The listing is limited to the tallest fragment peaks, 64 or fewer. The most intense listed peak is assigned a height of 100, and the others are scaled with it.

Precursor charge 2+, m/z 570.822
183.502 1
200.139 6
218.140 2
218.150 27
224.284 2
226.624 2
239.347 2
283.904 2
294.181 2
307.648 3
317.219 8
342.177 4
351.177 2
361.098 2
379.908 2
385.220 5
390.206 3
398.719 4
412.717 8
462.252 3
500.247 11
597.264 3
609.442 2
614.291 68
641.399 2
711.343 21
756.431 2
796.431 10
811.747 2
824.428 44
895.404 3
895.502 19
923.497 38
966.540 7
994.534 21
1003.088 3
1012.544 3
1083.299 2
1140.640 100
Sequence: RLDDNPLVAK (prob. 99%)
Modifications: none | Formula: C49H85N15O16 | Matched intensity: 90% | Bonds covered: 7 of 9 | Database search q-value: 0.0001
Annotated peaks: 200.14 y2-H2O, 218.15 y2, 307.65 b5 2+, 317.22 y3, 385.22 b3, 412.72 b7 2+, 462.25 b8 2+, 500.25 b4, 597.26 b5-NH3, 614.29 b5, 641.40 y6, 711.34 b6, 756.43 y7, 796.43 a7, 824.43 b7, 895.50 a8, 923.50 b8, 966.54 a9, 994.53 b9, 1140.64 p

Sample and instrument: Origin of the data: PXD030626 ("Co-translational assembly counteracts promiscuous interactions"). Species of origin: Saccharomyces cerevisiae. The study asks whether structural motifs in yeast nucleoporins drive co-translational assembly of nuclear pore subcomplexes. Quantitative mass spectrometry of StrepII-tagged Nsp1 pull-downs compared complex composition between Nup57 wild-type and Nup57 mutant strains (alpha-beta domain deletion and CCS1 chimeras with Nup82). enzyme=trypsin. These spectra were measured on Orbitrap Fusion Lumos. Fragment peaks have been charge-reduced to 1+ wherever their charge could be determined.